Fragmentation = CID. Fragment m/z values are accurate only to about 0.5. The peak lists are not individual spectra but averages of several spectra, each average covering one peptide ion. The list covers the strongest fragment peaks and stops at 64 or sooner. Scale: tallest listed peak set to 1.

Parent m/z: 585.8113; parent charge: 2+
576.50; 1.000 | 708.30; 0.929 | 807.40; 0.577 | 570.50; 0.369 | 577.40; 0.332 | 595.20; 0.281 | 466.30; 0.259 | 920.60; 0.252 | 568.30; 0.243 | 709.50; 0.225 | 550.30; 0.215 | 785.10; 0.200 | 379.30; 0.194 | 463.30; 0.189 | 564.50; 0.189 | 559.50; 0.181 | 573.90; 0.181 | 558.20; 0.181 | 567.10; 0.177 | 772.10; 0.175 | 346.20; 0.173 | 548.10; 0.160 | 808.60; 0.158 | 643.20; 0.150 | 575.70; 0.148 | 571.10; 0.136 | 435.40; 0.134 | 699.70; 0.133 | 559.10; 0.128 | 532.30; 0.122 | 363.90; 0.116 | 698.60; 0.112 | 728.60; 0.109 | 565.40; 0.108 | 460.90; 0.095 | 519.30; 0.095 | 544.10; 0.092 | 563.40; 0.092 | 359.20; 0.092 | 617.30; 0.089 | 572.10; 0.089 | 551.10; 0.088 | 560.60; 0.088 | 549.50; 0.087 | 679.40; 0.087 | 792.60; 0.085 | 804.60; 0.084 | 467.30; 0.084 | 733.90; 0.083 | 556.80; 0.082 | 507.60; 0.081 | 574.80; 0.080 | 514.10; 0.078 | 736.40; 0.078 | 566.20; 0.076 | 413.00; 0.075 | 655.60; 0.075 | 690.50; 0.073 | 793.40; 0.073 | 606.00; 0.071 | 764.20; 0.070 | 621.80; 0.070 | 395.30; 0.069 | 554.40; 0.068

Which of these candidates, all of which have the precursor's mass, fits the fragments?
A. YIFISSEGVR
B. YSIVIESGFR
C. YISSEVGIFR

YSIVIESGFR, option B.

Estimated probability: 99%
Peak identities:
576.50  b5
708.30  y6
807.40  y7
595.20  y5
466.30  y4
920.60  y8
379.30  y3
463.30  b4
346.20  b3-H2O
808.60  y7 iso1
435.40  a4
792.60  b7
467.30  y4 iso1
690.50  y6-H2O
395.30  y7-H2O++